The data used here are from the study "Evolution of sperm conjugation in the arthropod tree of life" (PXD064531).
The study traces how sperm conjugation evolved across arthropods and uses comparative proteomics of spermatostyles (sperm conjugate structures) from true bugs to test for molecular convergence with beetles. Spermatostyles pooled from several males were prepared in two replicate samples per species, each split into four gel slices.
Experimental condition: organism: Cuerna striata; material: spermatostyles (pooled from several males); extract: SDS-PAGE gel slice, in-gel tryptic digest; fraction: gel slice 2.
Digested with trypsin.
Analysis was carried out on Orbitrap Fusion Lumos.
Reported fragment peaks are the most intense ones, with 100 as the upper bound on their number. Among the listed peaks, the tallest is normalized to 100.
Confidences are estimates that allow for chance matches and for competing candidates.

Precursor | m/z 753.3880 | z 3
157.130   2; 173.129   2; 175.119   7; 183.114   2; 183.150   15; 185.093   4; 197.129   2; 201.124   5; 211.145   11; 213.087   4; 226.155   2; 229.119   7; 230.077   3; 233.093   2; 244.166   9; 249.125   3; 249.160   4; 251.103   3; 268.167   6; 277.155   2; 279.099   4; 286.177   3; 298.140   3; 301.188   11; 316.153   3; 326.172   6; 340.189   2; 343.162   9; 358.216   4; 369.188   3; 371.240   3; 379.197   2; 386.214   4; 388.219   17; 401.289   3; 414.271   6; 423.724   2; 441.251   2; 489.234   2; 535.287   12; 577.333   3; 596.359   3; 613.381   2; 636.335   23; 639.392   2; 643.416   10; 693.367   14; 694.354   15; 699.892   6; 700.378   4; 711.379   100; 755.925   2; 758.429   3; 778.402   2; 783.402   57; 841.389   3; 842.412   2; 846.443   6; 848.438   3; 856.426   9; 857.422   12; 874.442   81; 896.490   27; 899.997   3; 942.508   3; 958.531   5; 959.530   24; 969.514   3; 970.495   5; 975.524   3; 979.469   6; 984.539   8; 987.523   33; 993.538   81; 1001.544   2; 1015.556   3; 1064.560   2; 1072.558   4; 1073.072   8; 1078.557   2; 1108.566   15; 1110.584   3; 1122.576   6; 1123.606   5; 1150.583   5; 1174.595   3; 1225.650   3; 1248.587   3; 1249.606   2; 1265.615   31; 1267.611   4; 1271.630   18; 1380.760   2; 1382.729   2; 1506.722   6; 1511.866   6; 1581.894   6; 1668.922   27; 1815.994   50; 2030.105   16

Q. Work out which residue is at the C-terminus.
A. Lysine, i.e. K.

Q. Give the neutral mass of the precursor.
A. 2257.142 Da [(m/z − 1.00728) × 3].

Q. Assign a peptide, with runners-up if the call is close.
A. QTRPLDYIYDPLFTFSGPK
Probability correct: 0.99

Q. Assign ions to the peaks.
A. 183.150 -> int PL-CO, 211.145 -> int PL, 213.087 -> b2-NH3, 226.155 -> y2-H2O, 244.166 -> y2, 249.125 -> int FT, 249.160 -> int YI-CO, 251.103 -> int DY-CO, 277.155 -> int YI, 279.099 -> int DY, 301.188 -> y3, 326.172 -> int PLD, 358.216 -> a3, 369.188 -> b3-NH3, 386.214 -> b3, 388.219 -> y4, 489.234 -> int PLDY, 535.287 -> y5, 636.335 -> y6, 693.367 -> b6-H2O, 694.354 -> b6-NH3, 711.379 -> b6, 783.402 -> y7, 846.443 -> a7, 856.426 -> b7-H2O, 857.422 -> b7-NH3, 874.442 -> b7, 896.490 -> y8, 959.530 -> a8, 969.514 -> b8-H2O, 970.495 -> b8-NH3, 975.524 -> y9-H2O, 987.523 -> b8, 993.538 -> y9, 1108.566 -> y10, 1150.583 -> b9, 1248.587 -> b10-NH3, 1265.615 -> b10, 1271.630 -> y11
Another precursor seems to contribute: IDNVFSALGVTRPEDIELLR/3 at m/z 753.08, with 175.119 -> y1, 229.119 -> b2, 343.162 -> b3, 401.289 -> y3, 643.416 -> y5, 984.539 -> y8, 1581.894 -> y14, 1668.922 -> y15, 1815.994 -> y16